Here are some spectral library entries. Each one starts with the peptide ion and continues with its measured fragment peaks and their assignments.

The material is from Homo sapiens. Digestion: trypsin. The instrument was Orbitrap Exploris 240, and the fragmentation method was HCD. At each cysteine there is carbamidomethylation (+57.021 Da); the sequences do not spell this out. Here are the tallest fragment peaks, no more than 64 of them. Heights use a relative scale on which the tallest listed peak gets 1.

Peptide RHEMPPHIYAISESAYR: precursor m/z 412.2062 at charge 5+
157.133	0.05
158.093	0.09 (y1-NH3)
159.092	0.09
170.061	0.04
175.119	0.30 (y1)
183.113	0.06 (int IS-H2O)
199.072	0.06 (int SE-H2O)
201.124	0.09 (int IS)
207.113	0.09
212.109	0.08 (b3++)
217.082	0.05 (int SE)
233.094	0.04
246.127	0.11
248.630	0.07 (y4++)
275.128	0.06
277.630	0.10 (b4++)
286.103	0.04
286.479	0.06
288.204	0.03
295.811	0.07 (b7+++)
304.178	0.05
321.156	0.12 (y2-NH3)
326.154	0.23 (b5++)
332.164	0.04
333.505	0.09 (b8+++)
336.837	0.03
338.183	0.58 (y2)
343.210	0.10
360.683	0.04
374.681	0.04 (b6++)
378.527	0.04
387.860	0.12 (b9+++)
397.708	0.06
409.219	0.38 (y3)
423.210	0.10 (b3)
429.211	0.32
443.211	1.00 (b7++)
454.248	0.09
472.250	0.04
478.242	0.06 (b12+++)
480.270	0.06
485.756	0.09
496.251	0.52 (y4)
499.755	0.47 (b8++)
507.545	0.04
526.248	0.04
554.253	0.24 (b4)
567.284	0.06
567.793	0.06
581.288	0.39 (b9++)
603.319	0.04
607.288	0.12 (y5-H2O)
608.302	0.05
616.803	0.49 (b10++)
625.293	0.06 (y5)
666.344	0.05
679.361	0.05 (int PPHIYA)
694.314	0.08 (y6-H2O)
707.856	0.04 (b12-H2O++)
712.324	0.05 (y6)
794.406	0.13
885.417	0.10 (b7)
1363.615	0.04
1371.526	0.05
Confidence in the match: 99%